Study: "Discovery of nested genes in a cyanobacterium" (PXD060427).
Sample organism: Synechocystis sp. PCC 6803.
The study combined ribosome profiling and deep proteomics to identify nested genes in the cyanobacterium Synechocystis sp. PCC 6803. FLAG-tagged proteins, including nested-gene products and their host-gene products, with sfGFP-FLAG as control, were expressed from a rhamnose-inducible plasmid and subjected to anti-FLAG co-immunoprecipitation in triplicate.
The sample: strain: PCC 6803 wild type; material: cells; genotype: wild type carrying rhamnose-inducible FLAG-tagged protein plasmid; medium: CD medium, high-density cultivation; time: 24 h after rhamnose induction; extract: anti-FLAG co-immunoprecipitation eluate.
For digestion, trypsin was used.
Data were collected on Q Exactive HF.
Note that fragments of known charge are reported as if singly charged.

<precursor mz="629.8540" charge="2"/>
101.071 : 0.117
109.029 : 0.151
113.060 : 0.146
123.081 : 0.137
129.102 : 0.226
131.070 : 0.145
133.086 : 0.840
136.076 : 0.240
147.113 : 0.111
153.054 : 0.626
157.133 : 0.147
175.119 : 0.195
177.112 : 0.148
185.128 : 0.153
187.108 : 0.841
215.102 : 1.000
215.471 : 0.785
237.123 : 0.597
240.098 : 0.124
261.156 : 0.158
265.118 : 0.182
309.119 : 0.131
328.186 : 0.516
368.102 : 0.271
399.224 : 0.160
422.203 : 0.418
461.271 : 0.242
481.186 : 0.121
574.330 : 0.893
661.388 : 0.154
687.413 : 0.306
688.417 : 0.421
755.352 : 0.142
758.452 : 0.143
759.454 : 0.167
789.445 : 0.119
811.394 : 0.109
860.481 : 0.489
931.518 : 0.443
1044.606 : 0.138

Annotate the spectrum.
ion	m/z
y1 +K	147.11
y2 +N	261.16
y4 +SL	461.27
y6 +SL	661.39
y7 +Q	789.45
y8 +A	860.48
y9 +A	931.52
y10 +L	1044.61
b2 +DV	215.10
b3 +L	328.19
b4 +A	399.22
y1-H2O	129.10
a2	187.11
Imm-Q	101.07

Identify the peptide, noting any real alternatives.
DVLAAQSLSLNK - 99%

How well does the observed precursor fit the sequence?
The computed m/z is 629.8537; the error is therefore +0.5 ppm.

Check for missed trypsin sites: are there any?
Missed cleavages: none.

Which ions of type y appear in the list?
y1, y2, y4, y6, y7, y8, y9 and y10.